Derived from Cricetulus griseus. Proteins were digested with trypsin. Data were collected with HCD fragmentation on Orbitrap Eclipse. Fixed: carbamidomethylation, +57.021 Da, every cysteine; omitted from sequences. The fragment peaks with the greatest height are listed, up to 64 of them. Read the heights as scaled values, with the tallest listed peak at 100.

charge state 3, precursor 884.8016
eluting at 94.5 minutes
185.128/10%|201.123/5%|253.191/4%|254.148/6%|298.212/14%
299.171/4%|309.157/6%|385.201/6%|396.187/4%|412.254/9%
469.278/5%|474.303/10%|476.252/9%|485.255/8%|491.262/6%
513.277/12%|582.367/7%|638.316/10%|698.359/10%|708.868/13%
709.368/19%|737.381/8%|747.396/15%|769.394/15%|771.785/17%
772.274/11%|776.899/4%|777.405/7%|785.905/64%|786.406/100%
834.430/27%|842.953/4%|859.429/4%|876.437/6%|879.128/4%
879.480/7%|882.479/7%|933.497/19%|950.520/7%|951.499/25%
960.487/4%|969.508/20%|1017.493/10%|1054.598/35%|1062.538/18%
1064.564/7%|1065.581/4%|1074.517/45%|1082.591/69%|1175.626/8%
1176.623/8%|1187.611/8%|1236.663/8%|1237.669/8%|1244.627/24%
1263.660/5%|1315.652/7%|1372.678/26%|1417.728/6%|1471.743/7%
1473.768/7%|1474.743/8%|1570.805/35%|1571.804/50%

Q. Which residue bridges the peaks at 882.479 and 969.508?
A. The spacing comes out at 87.029. That corresponds to serine (S), residue mass 87.032.

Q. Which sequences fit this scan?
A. RLQDGQALSIPGPGSLEVSGTDSIVR
Confidence in the match: 99%

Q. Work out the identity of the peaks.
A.
474.303 → y4
747.396 → y7 +GTD
834.430 → y8 +S
933.497 → y9 +V
1062.538 → y10 +E
1175.626 → y11 +L
708.868 → y14²⁺ +PGS
737.381 → y15²⁺ +G
1570.805 → y16 +P
785.905 → y16²⁺
513.277 → b4
698.359 → b6 +GQ
769.394 → b7 +A
385.201 → b7²⁺
882.479 → b8 +L
969.508 → b9 +S
485.255 → b9²⁺
1082.591 → b10 +I
1236.663 → b12 +PG
776.899 → y16-H2O²⁺
951.499 → b9-H2O
476.252 → b9-H2O²⁺
1054.598 → a10
879.128 → precursor-NH3³⁺
185.128 → internal AL
201.123 → internal LS
309.157 → internal PGPG
396.187 → internal PGPGS
709.368 → y14²⁺ iso1
777.405 → y16-H2O²⁺ iso1
786.406 → y16²⁺ iso1
1176.623 → y11 iso1
1237.669 → b12 iso1
1571.804 → y16 iso1

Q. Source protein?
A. Monofunctional C1-tetrahydrofolate synthase, mitochondrial (Mthfd1l, G3GU10), residues 48 to 73.

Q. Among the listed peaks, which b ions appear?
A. b4, b6, b7, b8, b9, b10 and b12.

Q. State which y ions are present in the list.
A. y4, y7, y8, y9, y10, y11, y14, y15 and y16.